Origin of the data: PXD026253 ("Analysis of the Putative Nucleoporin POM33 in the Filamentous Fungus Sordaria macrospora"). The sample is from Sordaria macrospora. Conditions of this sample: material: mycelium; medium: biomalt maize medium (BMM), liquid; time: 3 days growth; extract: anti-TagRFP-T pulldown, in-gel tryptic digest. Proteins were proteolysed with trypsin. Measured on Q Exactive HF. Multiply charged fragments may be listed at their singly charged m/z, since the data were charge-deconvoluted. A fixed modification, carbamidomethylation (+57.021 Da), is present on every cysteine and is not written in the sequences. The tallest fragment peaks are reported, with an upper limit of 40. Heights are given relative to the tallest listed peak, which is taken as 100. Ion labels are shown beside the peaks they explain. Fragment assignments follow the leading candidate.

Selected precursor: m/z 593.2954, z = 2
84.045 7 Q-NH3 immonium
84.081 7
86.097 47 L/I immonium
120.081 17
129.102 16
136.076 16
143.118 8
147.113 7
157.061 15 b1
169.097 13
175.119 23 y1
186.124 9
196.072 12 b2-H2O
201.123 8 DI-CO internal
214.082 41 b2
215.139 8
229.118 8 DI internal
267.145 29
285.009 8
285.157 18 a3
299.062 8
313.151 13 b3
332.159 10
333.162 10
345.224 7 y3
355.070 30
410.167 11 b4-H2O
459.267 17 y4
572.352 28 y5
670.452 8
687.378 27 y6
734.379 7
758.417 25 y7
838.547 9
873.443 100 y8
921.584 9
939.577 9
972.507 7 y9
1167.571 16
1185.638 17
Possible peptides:
1. [Formyl]-QGVDADINGLR (0.90)
PTMs: formylation on the N-terminus; Chemical formula: C48H80N16O19; Precursor neutral mass: 1184.576 Da; Order not fixed by the main ion series: G9-L10